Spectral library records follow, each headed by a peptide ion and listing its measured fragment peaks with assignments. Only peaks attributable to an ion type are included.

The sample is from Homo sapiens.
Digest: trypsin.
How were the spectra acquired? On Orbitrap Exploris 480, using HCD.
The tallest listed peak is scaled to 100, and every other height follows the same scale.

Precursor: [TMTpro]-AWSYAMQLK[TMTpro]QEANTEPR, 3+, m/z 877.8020
112.087 / 11 (Imm-R-NH3) | 136.076 / 52 (Imm-Y) | 159.092 / 12 (Imm-W) | 175.119 / 90 (y1) | 255.146 / 23 (y2-NH3) |
272.172 / 100 (y2) | 305.215 / 68 (intact tag) | 348.256 / 18 (a1) | 376.252 / 60 (b1) | 502.263 / 10 (y4) |
562.331 / 16 (b2) | 599.277 / 11 (y5-NH3) | 649.361 / 27 (b3) | 687.345 / 17 (y6) | 784.428 / 10 (a4) |
812.427 / 21 (b4) | 816.384 / 12 (y7) | 883.463 / 31 (b5) | 944.445 / 20 (y8) | 1014.502 / 11 (b6) |
1142.559 / 16 (b7) | 1376.750 / 14 (y9) | 1748.944 / 11 (y12)
Conf.: 99%

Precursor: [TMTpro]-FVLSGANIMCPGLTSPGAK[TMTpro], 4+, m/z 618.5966
120.081 / 76 (Imm-F) | 226.119 / 17 (int. PGA) | 258.091 / 13 (int. CPG) | 268.166 / 13 (int. PGL) | 305.215 / 27 (intact tag) |
338.720 / 32 (y4++) | 451.320 / 100 (y1) | 452.284 / 42 (b1) | 522.357 / 23 (y2) | 551.352 / 34 (b2) |
579.375 / 52 (y3) | 664.437 / 28 (b3) | 676.432 / 39 (y4) | 751.472 / 15 (b4) | 808.489 / 16 (b5) |
879.528 / 18 (b6) | 993.570 / 26 (b7)
Conf.: 99%

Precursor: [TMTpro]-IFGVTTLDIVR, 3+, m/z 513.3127
120.081 / 51 (Imm-F) | 157.097 / 8 (int. GV) | 158.093 / 7 (y1-NH3) | 175.108 / 13 (int. TT-CO) | 175.119 / 43 (y1) |
185.092 / 15 (int. TT-H2O) | 185.165 / 4 (int. IV-CO) | 187.144 / 14 (int. TL-CO) | 201.123 / 9 (int. VT) | 203.103 / 8 (int. TT) |
213.160 / 4 (int. IV) | 215.139 / 4 (int. TL) | 229.118 / 13 (int. LD) | 240.135 / 4 (int. GVT-H2O) | 257.161 / 15 (y2-NH3) |
258.145 / 3 (int. GVT) | 274.188 / 11 (y2) | 305.215 / 27 (intact tag) | 330.166 / 14 (int. TLD) | 342.202 / 3 (int. LDI) |
387.272 / 45 (y3) | 390.304 / 36 (a1) | 418.299 / 86 (b1) | 431.214 / 5 (int. TTLD) | 485.273 / 3 (y4-NH3) |
502.298 / 50 (y4) | 537.373 / 4 (a2) | 565.367 / 29 (b2) | 615.382 / 36 (y5) | 622.388 / 100 (b3) |
693.462 / 15 (a4) | 698.421 / 3 (y6-H2O) | 716.430 / 31 (y6) | 721.456 / 16 (b4) | 799.468 / 3 (y7-H2O) |
804.495 / 6 (b5-H2O) | 817.477 / 30 (y7) | 822.504 / 3 (b5)
Conf.: 99%

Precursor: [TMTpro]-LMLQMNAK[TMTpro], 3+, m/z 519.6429
305.214 / 32 (intact tag) | 390.304 / 19 (a1) | 418.298 / 81 (b1) | 451.320 / 41 (y1) | 521.343 / 5 (a2) |
522.356 / 24 (y2) | 549.338 / 100 (b2) | 619.373 / 9 (y3-NH3) | 634.427 / 7 (a3) | 636.398 / 18 (y3) |
662.422 / 34 (b3) | 762.486 / 6 (a4) | 767.442 / 7 (y4) | 790.481 / 19 (b4)
Conf.: 99%

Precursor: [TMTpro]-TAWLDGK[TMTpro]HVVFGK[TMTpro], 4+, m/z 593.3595
110.071 / 100 (Imm-H) | 120.081 / 26 (Imm-F) | 159.092 / 16 (Imm-W) | 229.119 / 4 (int. LD) | 237.135 / 4 (int. HV) |
305.214 / 37 (intact tag) | 406.263 / 10 (b1) | 451.320 / 38 (y1) | 477.300 / 22 (b2) | 490.331 / 8 (y2-H2O) |
491.315 / 9 (y2-NH3) | 506.627 / 10 (b8+++) | 508.342 / 15 (y2) | 605.357 / 10 (int. DGK[TMTpro]) | 635.384 / 5 (a3) |
655.408 / 21 (y3) | 663.377 / 20 (b3) | 690.910 / 34 (b7++) | 754.479 / 17 (y4) | 776.463 / 6 (b4) |
853.547 / 7 (y5) | 891.490 / 11 (b5)
Conf.: 99%

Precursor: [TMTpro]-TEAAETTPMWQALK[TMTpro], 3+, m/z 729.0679
159.092 / 94 (Imm-W) | 200.103 / 7 (int. QA) | 201.087 / 9 (int. EA) | 201.106 / 36 (int. PM-CO) | 229.101 / 29 (int. PM) |
305.215 / 29 (intact tag) | 315.146 / 11 (int. WQ) | 318.128 / 7 (int. MW) | 386.183 / 6 (int. WQA) | 406.263 / 19 (b1) |
415.180 / 6 (int. PMW) | 451.320 / 100 (y1) | 535.304 / 21 (b2) | 543.239 / 8 (int. PMWQ) | 564.404 / 64 (y2) |
606.342 / 47 (b3) | 635.441 / 53 (y3) | 677.379 / 64 (b4) | 746.474 / 16 (y4-NH3) | 763.501 / 16 (y4) |
806.420 / 46 (b5) | 889.458 / 23 (b6-H2O) | 907.468 / 23 (b6) | 949.582 / 8 (y5) | 980.524 / 9 (a7) |
990.504 / 28 (b7-H2O) | 1008.518 / 17 (b7) | 1236.615 / 12 (b9)
Conf.: 99%